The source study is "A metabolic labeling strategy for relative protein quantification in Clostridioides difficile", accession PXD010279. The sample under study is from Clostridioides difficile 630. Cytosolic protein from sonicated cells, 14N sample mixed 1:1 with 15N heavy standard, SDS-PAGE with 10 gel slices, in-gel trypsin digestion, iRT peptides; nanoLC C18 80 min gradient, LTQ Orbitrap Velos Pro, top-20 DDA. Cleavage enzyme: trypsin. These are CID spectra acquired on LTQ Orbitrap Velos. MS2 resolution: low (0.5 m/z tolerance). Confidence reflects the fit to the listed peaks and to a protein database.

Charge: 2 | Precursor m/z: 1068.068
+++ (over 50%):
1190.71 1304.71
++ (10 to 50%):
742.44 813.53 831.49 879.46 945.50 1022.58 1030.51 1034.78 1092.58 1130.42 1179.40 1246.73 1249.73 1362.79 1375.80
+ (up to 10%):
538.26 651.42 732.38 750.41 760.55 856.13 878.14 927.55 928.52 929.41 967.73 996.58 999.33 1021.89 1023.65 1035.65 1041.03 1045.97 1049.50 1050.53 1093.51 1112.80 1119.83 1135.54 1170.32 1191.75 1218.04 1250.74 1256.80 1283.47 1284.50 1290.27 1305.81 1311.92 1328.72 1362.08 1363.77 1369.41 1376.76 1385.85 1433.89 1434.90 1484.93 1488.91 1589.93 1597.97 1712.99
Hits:
  VVFAETLANPTLEVIDFEK: 99%
Formula: C99H155N21O31
Bond coverage: 10 of 18
Protein's organism: Clostridioides difficile
Measured neutral mass: 2134.121 Da
Residues the ladder does not order: V1-E5, P10-L12, F17-K19
Explained peaks:
538.26 y4
651.42 y5
742.44 b7-18
750.41 y6
760.55 b7
813.53 b8-18
831.49 b8
879.46 y7
927.55 b9-18
928.52 b9-17
929.41 b9-17 13C
945.50 b9
1190.71 y10
1191.75 y10 13C
1256.80 b12
1304.71 y11
1305.81 y11 13C
1375.80 y12
1376.76 y12 13C
1385.85 b13
1484.93 b14
1488.91 y13
1589.93 y14
1597.97 b15
1712.99 b16